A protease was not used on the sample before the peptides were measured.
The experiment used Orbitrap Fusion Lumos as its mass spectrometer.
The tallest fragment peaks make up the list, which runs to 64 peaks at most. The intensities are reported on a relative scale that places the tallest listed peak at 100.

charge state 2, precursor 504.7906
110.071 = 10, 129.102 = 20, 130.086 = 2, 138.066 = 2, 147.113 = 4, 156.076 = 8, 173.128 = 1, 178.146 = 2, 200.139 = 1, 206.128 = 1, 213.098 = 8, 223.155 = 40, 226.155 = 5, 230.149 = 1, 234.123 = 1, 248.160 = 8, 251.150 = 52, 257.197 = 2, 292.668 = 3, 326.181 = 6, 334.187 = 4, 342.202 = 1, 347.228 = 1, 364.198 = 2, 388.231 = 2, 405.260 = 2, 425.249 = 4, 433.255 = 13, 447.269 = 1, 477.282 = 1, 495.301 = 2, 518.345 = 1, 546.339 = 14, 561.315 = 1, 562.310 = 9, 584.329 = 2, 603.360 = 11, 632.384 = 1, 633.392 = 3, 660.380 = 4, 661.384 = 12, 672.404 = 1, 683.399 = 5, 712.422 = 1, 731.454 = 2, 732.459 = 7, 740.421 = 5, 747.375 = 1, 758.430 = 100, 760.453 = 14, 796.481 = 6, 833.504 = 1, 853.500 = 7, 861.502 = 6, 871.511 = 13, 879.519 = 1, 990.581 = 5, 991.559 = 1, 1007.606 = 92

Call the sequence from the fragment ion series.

The neutral mass calculated from the precursor m/z 504.7906 and charge 2+ is 1007.567 Da.

Reading the y ions from the C-terminus, with water plus a proton (19.018) as the start:
y1 156.076: +137.058 = H
y2 213.098: +57.022 = G
y3 326.181: +113.083 = L/I
y4 425.249: +99.068 = V
y5 562.310: +137.061 = H
y7 758.430: +196.120 = a gap consistent with P + V
y8 871.511: +113.081 = L/I
From: last y ion; to: whole peptide (MH+); difference: 137.06 = H

b series, N-terminal residue first, counted from a proton (1.007):
b2 251.150: +250.143 = a gap consistent with H + L/I
b4 447.269: +196.119 = a gap consistent with P + V
b5 584.329: +137.060 = H
b6 683.399: +99.070 = V
b7 796.481: +113.082 = L/I
b8 853.500: +57.019 = G
Spacing between the final b ion and MH+ minus water: 137.06 = H

So far the sequence reads HL<196.119>HVLGH, with masses in place of the unread parts. L = Leu or Ile.

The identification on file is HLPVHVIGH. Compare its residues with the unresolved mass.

- PV: calculated 196.121, observed 196.119
Whole peptide: calculated 1007.566 Da, measured 1007.567.

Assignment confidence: 99%
Ions assigned: imm H 110.071, y1-H2O 138.066, y1 156.076, y2 213.098, a2 223.155, b2 251.150, b5(2+) 292.668, y3 326.181, internal PVH 334.187, b6(2+) 342.202, y4 425.249, internal PVHV 433.255, b4 447.269, internal PVHVI 546.339, y5 562.310, b5 584.329, internal PVHVIG 603.360, b6 683.399, y7 758.430, b7 796.481, b8 853.500, y8 871.511